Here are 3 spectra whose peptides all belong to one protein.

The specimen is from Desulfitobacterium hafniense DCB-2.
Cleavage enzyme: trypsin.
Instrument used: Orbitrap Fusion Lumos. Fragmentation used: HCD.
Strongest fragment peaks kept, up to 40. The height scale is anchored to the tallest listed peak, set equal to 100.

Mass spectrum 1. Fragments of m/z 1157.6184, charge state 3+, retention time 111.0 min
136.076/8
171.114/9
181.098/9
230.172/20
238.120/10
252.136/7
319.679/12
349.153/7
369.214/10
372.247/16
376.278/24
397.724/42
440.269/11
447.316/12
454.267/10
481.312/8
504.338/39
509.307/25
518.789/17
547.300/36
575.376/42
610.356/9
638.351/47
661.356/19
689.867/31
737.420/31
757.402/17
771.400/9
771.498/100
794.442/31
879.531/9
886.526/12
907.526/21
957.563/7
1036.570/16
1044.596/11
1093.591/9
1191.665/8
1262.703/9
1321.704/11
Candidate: [+229.1629]-AAHEVGIEGLDGYLEGPTAVAFSADPVAGAK[+229.1629]
Confidence in the match: 0.99
Peaks accounted for: 136.08 imm. Y, 171.11 GI internal, 230.17 cleaved tag, 319.68 b4²⁺, 369.21 b5²⁺, 372.25 b2, 376.28 y1, 397.72 b6²⁺, 447.32 y2, 454.27 b7²⁺, 481.31 a3, 504.34 y3, 509.31 b3, 518.79 b8²⁺, 547.30 b9²⁺, 575.38 y4, 610.36 a4, 638.35 b4, 661.36 b11²⁺, 689.87 b12²⁺, 737.42 b5, 771.40 b13²⁺, 771.50 y6, 794.44 b6, 879.53 a7, 886.53 y7, 907.53 b7, 957.56 y8, 1036.57 b8, 1044.60 y9, 1093.59 b9, 1191.67 y10, 1262.70 y11, 1321.70 b11

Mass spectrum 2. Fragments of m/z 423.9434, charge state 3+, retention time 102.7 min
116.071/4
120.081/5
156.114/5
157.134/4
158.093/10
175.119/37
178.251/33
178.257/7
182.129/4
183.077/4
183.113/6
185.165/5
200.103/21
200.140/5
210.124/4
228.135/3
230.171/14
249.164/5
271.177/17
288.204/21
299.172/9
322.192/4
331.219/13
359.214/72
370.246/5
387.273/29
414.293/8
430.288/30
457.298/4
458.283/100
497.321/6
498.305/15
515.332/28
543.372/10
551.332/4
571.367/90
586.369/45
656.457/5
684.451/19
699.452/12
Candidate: [+229.1629]-EVLLAQVLR
Confidence in the match: 0.99
Peaks accounted for: 158.09 y1-NH3, 175.12 y1, 200.10 AQ internal, 200.14 QV-CO internal, 228.14 QV internal, 230.17 cleaved tag, 271.18 y2-NH3, 288.20 y2, 299.17 AQV internal, 331.22 a1, 359.21 b1, 370.25 y3-NH3, 387.27 y3, 430.29 a2, 458.28 b2, 497.32 y4-H2O, 498.31 y4-NH3, 515.33 y4, 543.37 a3, 571.37 b3, 586.37 y5, 656.46 a4, 684.45 b4, 699.45 y6

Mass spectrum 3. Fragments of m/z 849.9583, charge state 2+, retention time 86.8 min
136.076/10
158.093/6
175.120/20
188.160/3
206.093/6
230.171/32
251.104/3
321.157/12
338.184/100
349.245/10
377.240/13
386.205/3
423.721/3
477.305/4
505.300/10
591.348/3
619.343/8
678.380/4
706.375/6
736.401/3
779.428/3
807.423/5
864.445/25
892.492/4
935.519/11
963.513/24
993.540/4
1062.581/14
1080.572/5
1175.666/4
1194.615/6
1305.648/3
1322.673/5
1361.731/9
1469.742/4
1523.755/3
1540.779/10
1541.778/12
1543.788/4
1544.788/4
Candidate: [+229.1629]-FQNSTGVVLADYR
Confidence in the match: 0.99
Peaks accounted for: 136.08 imm. Y, 158.09 y1-NH3, 175.12 y1, 230.17 cleaved tag, 321.16 y2-NH3, 338.18 y2, 349.25 a1, 377.24 b1, 477.31 a2, 505.30 b2, 591.35 a3, 619.34 b3, 678.38 a4, 706.38 b4, 736.40 y6, 779.43 a5, 807.42 b5, 864.45 b6, 892.49 y8, 935.52 a7, 963.51 b7, 993.54 y9, 1062.58 b8, 1080.57 y10, 1175.67 b9, 1194.62 y11, 1305.65 y12-NH3, 1322.67 y12, 1361.73 b11

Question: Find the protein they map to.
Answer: Large ribosomal subunit protein uL10 (rplJ, B8G1V2).

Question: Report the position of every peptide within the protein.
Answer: FQNSTGVVLADYR (18-30), AAHEVGIEGLDGYLEGPTAVAFSADPVAGAK (62-92), EVLLAQVLR (131-139).

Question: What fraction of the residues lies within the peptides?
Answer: 53 of the 174 residues, or 30%.